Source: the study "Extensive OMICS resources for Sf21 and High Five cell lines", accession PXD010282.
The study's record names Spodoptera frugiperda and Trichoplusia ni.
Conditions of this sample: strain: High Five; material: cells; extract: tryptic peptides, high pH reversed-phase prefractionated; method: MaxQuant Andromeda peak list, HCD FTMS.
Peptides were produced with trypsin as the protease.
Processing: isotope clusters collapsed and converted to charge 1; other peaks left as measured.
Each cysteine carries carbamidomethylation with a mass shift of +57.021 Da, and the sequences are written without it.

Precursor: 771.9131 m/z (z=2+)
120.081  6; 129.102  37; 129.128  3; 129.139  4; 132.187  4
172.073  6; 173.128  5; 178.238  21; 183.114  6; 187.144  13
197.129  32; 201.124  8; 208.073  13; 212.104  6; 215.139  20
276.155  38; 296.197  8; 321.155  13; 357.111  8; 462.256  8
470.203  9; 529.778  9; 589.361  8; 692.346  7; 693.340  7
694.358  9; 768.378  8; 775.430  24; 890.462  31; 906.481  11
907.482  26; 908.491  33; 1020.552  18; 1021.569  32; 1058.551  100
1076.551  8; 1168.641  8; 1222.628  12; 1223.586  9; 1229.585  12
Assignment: ITVGNPAN[Deamidated]WLSIKE
Confidence: very likely, 90%
PTMs: deamidation on N8; Calculated mass: 1541.8090 Da; Error: +1.7 ppm; Share of listed intensity explained: 50%; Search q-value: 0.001; Protein: Phosphotriesterase-related protein (LOC113498045, A0A7E5VZM3); Measured neutral mass: 1541.812 Da
Annotated peaks: int. GN = 172.073, int. TV-CO = 173.128, int. TV-H2O = 183.114, a2 = 187.144, b2-H2O = 197.129, int. TV = 201.124, int. NP = 212.104, b2 = 215.139, y2 = 276.155, b3-H2O = 296.197, int. PAN[Deamidated]W = 470.203, y9++ = 529.778, y5 = 589.361, y6 = 775.430, y7 = 890.462, y9 = 1058.551